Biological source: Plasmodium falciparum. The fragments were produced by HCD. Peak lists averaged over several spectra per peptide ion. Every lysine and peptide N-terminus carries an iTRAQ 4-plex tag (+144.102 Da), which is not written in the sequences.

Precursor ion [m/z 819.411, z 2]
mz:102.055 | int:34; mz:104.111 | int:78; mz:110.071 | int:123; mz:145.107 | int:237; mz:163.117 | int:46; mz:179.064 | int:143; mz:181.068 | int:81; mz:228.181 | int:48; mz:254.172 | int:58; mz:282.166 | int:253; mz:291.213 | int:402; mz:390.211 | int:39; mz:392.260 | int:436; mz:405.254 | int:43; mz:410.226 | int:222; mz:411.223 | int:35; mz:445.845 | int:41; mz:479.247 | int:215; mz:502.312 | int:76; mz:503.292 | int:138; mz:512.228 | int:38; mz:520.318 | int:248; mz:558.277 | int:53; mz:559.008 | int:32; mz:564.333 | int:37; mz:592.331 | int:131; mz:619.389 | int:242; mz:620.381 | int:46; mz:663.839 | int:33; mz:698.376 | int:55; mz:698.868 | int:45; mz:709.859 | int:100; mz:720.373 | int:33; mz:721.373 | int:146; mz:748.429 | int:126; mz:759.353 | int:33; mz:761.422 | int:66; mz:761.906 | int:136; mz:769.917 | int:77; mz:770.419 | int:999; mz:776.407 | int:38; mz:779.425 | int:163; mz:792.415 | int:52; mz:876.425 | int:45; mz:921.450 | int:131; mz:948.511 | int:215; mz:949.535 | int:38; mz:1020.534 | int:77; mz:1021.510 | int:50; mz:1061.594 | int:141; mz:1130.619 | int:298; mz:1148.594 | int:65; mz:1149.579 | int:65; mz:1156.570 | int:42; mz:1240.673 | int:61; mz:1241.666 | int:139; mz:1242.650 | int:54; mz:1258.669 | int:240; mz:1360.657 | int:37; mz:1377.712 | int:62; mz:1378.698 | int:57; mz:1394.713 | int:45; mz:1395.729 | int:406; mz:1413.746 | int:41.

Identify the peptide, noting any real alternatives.
HQS[+79.9663]LEAEVQTK
Match confidence: 0.99
Other possibilities: -

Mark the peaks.
291.213 is y1; 392.260 is y2; 520.318 is y3; 619.389 is y4; 748.429 is y5; 948.511 is y7; 1061.594 is y8; 282.166 is b1; 410.226 is b2; 502.312 is y3-H2O; 503.292 is y3-NH3; 1130.619 is y9-H3PO4; 1258.669 is y10-H3PO4; 479.247 is b3-H3PO4; 592.331 is b4-H3PO4; 721.373 is b5-H3PO4; 792.415 is b6-H3PO4; 921.450 is b7-H3PO4; 254.172 is a1; 770.419 is parent-H3PO4 2+; 102.055 is imm. E; 110.071 is imm. H; 145.107 is whole tag; 411.223 is b2 M+1

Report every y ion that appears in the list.
y1, y2, y3, y4, y5, y7 and y8.

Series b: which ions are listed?
b1 and b2.

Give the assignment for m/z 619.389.
The identity of the m/z 619.389 peak is y4: the last 4 residues (VQTK), charge 1+.